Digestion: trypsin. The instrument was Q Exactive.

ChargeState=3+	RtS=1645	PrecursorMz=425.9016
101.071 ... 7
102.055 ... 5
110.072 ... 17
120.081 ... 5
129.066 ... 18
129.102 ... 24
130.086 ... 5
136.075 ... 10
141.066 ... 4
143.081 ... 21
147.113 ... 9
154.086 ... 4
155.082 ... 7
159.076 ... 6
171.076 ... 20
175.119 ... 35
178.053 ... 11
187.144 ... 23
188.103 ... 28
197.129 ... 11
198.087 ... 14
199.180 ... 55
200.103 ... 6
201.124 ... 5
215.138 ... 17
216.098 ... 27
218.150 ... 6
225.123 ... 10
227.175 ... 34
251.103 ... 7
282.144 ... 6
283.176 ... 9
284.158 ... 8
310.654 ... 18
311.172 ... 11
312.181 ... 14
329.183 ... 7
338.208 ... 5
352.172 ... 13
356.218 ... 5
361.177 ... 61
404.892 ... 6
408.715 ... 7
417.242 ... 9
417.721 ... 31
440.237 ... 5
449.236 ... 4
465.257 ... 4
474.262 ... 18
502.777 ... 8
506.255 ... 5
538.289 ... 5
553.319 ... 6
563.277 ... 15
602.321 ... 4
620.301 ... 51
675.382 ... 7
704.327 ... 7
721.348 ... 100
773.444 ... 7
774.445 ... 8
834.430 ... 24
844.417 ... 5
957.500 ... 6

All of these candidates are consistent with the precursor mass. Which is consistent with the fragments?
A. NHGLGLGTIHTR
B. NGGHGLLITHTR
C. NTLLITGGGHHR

Best fit: C
For the b and y ions, the match counts are 1 for A, 1 for B and 16 for C.

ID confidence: 0.99
Annotation:
y7: 721.348
y7^2+: 361.177
internal LL-CO: 199.180
y6: 620.301
y1: 175.119
internal LL: 227.175
y8^2+: 417.721
a2: 188.103
b2: 216.098
y8: 834.430
internal TL-CO: 187.144
y6^2+: 310.654
y9^2+: 474.262
internal TL: 215.138
immonium H: 110.072
y5: 563.277
y2: 312.181
b2-H2O: 198.087
y7-H2O^2+: 352.172
internal TL-H2O: 197.129
b3-H2O: 311.172
y3^2+: 225.123
y7-NH3: 704.327
y8-H2O^2+: 408.715
b3: 329.183
y5^2+: 282.144
internal TG: 159.076
y4: 506.255
y9-H2O^2+: 465.257
internal TG-H2O: 141.066
y3: 449.236